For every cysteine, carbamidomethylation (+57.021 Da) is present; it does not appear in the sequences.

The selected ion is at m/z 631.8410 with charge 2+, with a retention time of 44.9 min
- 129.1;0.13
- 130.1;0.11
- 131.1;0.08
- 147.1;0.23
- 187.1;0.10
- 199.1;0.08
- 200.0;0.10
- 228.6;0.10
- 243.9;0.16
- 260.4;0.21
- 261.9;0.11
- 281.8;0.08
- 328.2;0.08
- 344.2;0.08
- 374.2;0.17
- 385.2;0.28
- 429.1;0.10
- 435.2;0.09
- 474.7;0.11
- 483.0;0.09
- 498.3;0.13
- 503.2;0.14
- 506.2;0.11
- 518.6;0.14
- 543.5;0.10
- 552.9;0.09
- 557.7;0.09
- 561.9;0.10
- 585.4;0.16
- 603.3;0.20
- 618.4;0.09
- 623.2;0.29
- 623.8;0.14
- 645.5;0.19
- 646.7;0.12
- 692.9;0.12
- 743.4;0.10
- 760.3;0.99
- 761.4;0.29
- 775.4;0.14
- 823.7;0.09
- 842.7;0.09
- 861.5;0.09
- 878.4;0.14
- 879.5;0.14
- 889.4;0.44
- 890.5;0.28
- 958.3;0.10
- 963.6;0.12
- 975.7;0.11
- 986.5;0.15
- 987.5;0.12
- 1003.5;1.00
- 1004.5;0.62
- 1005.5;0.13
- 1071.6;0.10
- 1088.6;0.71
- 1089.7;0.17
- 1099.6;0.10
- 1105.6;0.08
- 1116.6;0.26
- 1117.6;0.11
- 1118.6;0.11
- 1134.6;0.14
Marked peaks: [(147.1, "y1 +K"), (374.2, "y3 +NL"), (503.2, "y4 +E"), (618.4, "y5 +D"), (878.4, "y7 +IF"), (385.2, "b3 +RID"), (498.3, "b4 +I"), (760.3, "b6 +FD"), (889.4, "b7 +E"), (1003.5, "b8 +N"), (1116.6, "b9 +L"), (743.4, "b6-NH3"), (986.5, "b8-NH3"), (1099.6, "b9-NH3"), (129.1, "a1 or y1-H2O"), (761.4, "b6 iso1"), (890.5, "b7 iso1"), (987.5, "b8-NH3 iso1"), (1004.5, "b8 iso1"), (1117.6, "b9 iso1")]
Ranked matches:
#1 RIDIFDENLK: 99%
Modifications: none | Elemental formula: C56H91N15O18 | Intensity explained: 50% | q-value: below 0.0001 | Measured neutral mass: 1261.667 Da | Order not fixed by the main ion series: R1-D3

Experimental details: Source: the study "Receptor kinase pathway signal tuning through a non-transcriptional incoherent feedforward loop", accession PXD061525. Taxonomy: Arabidopsis thaliana. Sample conditions: treatment: CLE45 peptide; material: roots; dose: 20 nM; time: 3 h treatment; extract: anti-GFP immunoprecipitate, gel lane 15-250 kDa. Digestion protease: trypsin. Spectra were acquired on Orbitrap Fusion. Fragments were measured at unit resolution, so match them within 0.5 m/z.